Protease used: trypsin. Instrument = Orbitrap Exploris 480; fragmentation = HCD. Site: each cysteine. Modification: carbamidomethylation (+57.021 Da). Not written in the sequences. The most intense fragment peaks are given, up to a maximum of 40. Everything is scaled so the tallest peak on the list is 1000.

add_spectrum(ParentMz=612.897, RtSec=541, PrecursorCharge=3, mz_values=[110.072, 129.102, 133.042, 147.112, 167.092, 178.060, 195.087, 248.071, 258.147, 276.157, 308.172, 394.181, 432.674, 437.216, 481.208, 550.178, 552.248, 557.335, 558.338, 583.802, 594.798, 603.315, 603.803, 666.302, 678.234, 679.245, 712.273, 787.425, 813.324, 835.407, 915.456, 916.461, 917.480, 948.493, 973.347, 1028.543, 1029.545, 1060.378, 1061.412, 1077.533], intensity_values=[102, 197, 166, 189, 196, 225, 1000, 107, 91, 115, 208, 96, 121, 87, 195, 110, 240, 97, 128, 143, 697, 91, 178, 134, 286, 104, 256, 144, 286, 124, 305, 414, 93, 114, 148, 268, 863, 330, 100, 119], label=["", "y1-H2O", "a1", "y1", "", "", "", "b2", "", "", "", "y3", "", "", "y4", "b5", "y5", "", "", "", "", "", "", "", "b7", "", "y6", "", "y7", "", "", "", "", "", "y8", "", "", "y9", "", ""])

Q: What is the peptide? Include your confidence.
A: CSCAAAGVSCTCASSCK, very high, 99%

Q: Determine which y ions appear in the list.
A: y1, y3, y4, y5, y6, y7, y8 and y9.

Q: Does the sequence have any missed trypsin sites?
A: Missed sites: 0.

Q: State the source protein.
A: Metallothionein-1G (MT1G, P13640), residues 5 to 21.

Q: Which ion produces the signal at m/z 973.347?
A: The signal at m/z 973.347 is annotated y8: the last 8 residues (CTCASSCK), charge 1+.